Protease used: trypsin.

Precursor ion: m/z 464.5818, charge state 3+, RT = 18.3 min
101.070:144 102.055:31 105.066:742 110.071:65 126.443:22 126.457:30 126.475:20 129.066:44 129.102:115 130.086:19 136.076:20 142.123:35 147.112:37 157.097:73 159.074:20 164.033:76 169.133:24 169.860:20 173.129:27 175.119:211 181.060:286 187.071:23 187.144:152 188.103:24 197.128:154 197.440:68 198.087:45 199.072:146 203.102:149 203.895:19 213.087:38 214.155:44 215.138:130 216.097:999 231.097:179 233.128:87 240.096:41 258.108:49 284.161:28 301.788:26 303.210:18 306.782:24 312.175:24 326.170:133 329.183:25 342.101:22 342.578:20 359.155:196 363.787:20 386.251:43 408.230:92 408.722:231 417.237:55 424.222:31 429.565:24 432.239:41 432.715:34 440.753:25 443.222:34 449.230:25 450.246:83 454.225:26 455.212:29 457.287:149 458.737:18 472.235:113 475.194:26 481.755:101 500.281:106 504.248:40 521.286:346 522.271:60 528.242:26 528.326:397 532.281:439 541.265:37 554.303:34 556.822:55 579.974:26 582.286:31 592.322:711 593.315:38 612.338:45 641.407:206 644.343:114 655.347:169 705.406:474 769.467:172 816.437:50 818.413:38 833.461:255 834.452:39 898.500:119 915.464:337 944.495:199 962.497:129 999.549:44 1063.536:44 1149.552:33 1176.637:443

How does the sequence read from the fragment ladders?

The precursor has m/z 464.5818 and charge 3+, which gives a neutral mass of 1390.724 Da.

The y series is read from the C-terminus and starts from water plus a proton (19.018):
y1 175.119: +156.101 = R
y2 303.210: +128.091 = K
y3 450.246: +147.036 = M(+15.99)
y4 521.286: +71.040 = A
y5 592.322: +71.036 = A
y6 705.406: +113.084 = L/I
y7 833.461: +128.055 = Q
y8 962.497: +129.036 = E
y9 1063.536: +101.039 = T
y10 1176.637: +113.101 = L/I
Last y ion to whole peptide (MH+): 215.09 = tentatively N + T, or Q + S, order unknown

The b series is read from the N-terminus and starts from a proton (1.007):
b2 216.097: +215.090 = tentatively N + T, or Q + S, order unknown
b3 329.183: +113.086 = L/I

Sequence with mass gaps: [gap 215.090]LTEQLAAM(ox)KR. Mass does not tell L from I, so L stands for either.

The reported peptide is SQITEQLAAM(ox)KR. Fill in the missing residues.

Gap 215.090 -> SQ (215.091)
Whole peptide: calculated 1390.724 Da, measured 1390.724.

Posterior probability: 99%
Identified fragments: [(175.119, "y1"), (303.210, "y2"), (450.246, "y3"), (521.286, "y4"), (592.322, "y5"), (705.406, "y6"), (833.461, "y7"), (417.237, "y7^2"), (962.497, "y8"), (481.755, "y8^2"), (1063.536, "y9"), (532.281, "y9^2"), (1176.637, "y10"), (216.097, "b2"), (329.183, "b3"), (386.251, "y3-CH4SO"), (432.239, "y3-H2O"), (457.287, "y4-CH4SO"), (528.326, "y5-CH4SO"), (641.407, "y6-CH4SO"), (769.467, "y7-CH4SO"), (816.437, "y7-NH3"), (408.722, "y7-NH3^2"), (944.495, "y8-H2O"), (999.549, "y9-CH4SO"), (500.281, "y9-CH4SO^2"), (644.343, "y11-NH3^2"), (198.087, "b2-H2O"), (199.072, "b2-NH3"), (541.265, "b5-H2O"), (188.103, "a2"), (187.144, "int IT-CO"), (197.128, "int IT-H2O"), (203.102, "int TE-CO"), (213.087, "int TE-H2O"), (215.138, "int IT"), (231.097, "int TE"), (240.096, "int EQ-H2O"), (258.108, "int EQ"), (359.155, "int TEQ"), (472.235, "int QITE"), (101.070, "imm. Q"), (102.055, "imm. E")]